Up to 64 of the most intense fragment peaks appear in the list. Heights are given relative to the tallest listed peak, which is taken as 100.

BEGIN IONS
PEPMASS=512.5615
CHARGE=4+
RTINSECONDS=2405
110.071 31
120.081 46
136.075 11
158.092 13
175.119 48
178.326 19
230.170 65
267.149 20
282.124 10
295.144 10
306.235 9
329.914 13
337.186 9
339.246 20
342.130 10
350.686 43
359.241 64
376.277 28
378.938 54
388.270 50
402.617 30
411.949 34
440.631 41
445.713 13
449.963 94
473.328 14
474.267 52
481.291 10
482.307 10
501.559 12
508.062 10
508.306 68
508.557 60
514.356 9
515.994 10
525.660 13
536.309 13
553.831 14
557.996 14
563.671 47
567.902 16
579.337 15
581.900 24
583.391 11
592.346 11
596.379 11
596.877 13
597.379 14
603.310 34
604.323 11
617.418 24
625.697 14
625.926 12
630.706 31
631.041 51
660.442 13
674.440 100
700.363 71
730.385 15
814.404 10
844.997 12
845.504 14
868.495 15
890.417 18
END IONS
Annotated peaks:
y1 175.119
y3 359.241
y4 474.267
y5 603.310
y6 700.363
y6^2 350.686
y7 814.404
b3^3 339.246
b4^2 581.900
b4^3 388.270
b5^2 617.418
b5^3 411.949
b6^2 674.440
b6^3 449.963
b9^2 844.997
b9^3 563.671
y1-17 158.092
precursor-18^4 508.062
precursor-17^4 508.306
int PED 342.130
imm(F) 120.081
whole tag 230.170
precursor-17^4 M+1 508.557
b9^2 M+1 845.504
Top candidate: [+229.1629]-K[+229.1629]K[+229.1629]AFANPEDALR 99%
Mods: a TMT 6/10/11-plex tag on the N-terminus, a TMT 6/10/11-plex tag on K1 and a TMT 6/10/11-plex tag on K2
Molecular formula: C84[13C]12H158N21[15N]3O24
Calculated monoisotopic mass: 2046.2194 Da
Cleavages seen: 8 of 11
Taxon: Homo sapiens

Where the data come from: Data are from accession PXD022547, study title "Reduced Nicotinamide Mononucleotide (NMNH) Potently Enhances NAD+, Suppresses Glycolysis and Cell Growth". Species of origin: Homo sapiens. Sample details: material: cultured cells. Digestion: trypsin. Setup: Orbitrap Fusion Lumos, HCD.